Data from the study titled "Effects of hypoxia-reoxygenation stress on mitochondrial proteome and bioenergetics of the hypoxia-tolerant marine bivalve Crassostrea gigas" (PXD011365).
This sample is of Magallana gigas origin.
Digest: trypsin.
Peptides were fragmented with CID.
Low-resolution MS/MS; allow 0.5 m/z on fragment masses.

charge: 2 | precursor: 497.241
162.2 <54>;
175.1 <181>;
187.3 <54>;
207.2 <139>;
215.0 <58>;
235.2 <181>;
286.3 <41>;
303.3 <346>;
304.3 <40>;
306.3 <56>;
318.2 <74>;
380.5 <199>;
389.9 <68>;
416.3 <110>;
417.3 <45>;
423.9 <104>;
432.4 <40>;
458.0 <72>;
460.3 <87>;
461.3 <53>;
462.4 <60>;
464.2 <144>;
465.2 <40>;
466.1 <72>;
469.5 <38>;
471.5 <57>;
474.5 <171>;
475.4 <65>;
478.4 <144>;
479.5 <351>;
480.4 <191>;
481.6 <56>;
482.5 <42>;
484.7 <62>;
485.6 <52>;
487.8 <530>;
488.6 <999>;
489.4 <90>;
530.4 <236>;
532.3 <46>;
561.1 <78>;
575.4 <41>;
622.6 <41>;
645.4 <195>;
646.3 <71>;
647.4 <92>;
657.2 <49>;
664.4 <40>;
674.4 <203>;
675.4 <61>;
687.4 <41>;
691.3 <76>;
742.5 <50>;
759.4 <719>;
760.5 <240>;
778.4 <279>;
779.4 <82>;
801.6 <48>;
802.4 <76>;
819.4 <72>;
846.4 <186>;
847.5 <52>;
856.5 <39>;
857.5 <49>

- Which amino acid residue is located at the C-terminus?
  R (arginine).

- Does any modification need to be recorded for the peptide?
  No, none to report.

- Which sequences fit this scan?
  FSNDNIQR (99%)

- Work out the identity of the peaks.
  488.6 prec-H2O++, 759.4 y6, 303.3 y2, 760.5 y6 iso1, 530.4 y4, 674.4 b6-NH3, 380.5 y6++, 645.4 y5, 846.4 y7, 175.1 y1, 235.2 b2, 464.2 b4, 207.2 a2, 416.3 y3, 423.9 y7++, 691.3 b6, 802.4 b7-NH3, 819.4 b7, 646.3 y5 iso1, 675.4 b6-NH3 iso1, 847.5 y7 iso1, 742.5 y6-NH3, 286.3 y2-NH3, 465.2 b4 iso1

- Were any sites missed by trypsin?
  Missed cleavages: none.